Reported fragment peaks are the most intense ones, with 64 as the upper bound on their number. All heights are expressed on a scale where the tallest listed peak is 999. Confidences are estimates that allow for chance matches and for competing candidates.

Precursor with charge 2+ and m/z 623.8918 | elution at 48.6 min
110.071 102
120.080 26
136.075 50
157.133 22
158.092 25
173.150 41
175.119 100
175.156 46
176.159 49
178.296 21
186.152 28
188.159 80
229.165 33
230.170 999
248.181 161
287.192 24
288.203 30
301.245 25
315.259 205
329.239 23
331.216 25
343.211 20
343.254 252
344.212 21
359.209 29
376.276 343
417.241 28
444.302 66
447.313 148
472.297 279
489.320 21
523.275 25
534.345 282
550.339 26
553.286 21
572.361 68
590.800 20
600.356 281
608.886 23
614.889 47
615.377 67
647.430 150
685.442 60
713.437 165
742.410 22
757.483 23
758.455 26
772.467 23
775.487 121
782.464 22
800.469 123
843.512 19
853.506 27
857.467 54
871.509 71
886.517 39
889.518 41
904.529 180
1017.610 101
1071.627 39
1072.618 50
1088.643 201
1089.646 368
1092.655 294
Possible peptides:
1. [+229.1629]-LEQLSAK[+229.1629] (0.99)
Modified residues: a TMT 6/10/11-plex tag on the N-terminus and a TMT 6/10/11-plex tag on K7
Mass error: -0.6 ppm
Cleavages seen: 6 of 6
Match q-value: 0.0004
Annotated peaks:
230.170  tag ion
376.276  y1+
534.345  y3+
600.356  b3+
472.297  b2+
343.254  b1+
315.259  a1+
904.529  y6+
713.437  b4+
647.430  y4+
447.313  y2+
800.469  b5+
775.487  y5+
871.509  b6+
572.361  a3+
615.377  precursor-NH3++
444.302  a2+
685.442  a4+
614.889  precursor-H2O++
886.517  y6-H2O+
758.455  y5-NH3+
757.483  y5-H2O+
782.464  b5-H2O+
843.512  a6+

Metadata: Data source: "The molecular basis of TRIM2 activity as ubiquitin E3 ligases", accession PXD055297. Species in the dataset: Homo sapiens and Mus musculus. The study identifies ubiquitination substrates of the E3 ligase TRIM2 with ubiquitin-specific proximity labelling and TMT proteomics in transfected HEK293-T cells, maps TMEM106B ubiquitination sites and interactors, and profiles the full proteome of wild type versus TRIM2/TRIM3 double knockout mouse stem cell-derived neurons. Protein digestion was performed with trypsin. Acquired with HCD fragmentation.